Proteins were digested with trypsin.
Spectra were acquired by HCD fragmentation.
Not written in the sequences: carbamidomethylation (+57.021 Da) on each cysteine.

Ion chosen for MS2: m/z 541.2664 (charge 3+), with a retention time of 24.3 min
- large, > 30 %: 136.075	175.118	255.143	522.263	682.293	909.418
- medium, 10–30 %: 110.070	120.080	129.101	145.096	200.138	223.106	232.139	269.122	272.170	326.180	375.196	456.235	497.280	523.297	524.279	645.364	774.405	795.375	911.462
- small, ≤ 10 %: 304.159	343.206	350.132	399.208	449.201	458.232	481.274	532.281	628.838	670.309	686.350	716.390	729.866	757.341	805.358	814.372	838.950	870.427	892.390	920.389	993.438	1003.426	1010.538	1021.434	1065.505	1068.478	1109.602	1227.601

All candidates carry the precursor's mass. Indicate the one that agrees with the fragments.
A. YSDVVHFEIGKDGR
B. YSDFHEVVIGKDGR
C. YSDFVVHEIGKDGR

Option C. The b and y ion matches total 8 for A, 8 for B and 12 for C.

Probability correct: 99%
Fragment matches: H immonium = 110.070, F immonium = 120.080, Y immonium = 136.075, y1 = 175.118, a2 = 223.106, y2 = 232.139, int. SDF = 350.132, int. SDFV = 449.201, y8++ = 456.235, y4-NH3 = 458.232, y5 = 532.281, y11++ = 628.838, y6 = 645.364, y12++ = 686.350, y13++ = 729.866, y7 = 774.405, y8 = 911.462, y9 = 1010.538, y10 = 1109.602